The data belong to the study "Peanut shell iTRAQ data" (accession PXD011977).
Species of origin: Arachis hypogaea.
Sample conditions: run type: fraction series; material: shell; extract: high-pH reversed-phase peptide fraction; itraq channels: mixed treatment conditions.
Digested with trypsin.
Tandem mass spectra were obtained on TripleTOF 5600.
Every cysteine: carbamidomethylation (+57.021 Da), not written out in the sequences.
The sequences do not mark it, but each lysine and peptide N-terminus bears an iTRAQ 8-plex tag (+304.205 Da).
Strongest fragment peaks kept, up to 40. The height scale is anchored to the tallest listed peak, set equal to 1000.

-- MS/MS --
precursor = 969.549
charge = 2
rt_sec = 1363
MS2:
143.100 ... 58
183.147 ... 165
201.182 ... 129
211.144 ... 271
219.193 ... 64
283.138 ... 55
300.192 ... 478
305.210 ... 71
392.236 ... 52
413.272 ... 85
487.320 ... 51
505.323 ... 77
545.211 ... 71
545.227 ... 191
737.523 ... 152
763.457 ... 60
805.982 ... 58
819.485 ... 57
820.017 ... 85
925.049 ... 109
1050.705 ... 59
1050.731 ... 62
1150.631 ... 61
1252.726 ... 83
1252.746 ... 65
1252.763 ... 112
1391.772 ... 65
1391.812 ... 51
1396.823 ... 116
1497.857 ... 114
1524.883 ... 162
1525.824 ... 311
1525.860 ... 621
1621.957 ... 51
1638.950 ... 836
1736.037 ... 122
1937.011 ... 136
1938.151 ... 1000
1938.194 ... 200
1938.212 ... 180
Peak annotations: {"y3": 300.192, "y4": 413.272, "b1": 737.523, "b4": 1050.705, "b6": 1252.763, "b8": 1396.823, "b9": 1525.860, "b10": 1638.950, "b11": 1736.037, "b12 2+": 925.049, "b10-NH3": 1621.957, "internal LP-CO": 183.147, "internal LP": 211.144, "intact tag": 305.210}
Ranking:
  KVTISDSGELPIA, near certain
Molecular formula: C72[13C]14H148N20[15N]2O27; Explained intensity: 48%; Backbone bonds with an ion: 8 of 12; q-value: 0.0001; Protein: Peptidyl-prolyl cis-trans isomerase (DS421_19g668240, A0A6B9VCV4); Location: 248-260; Measured neutral mass: 1937.083 Da; Stretches of unproven order: V2-I4, S5-D6, S7-G8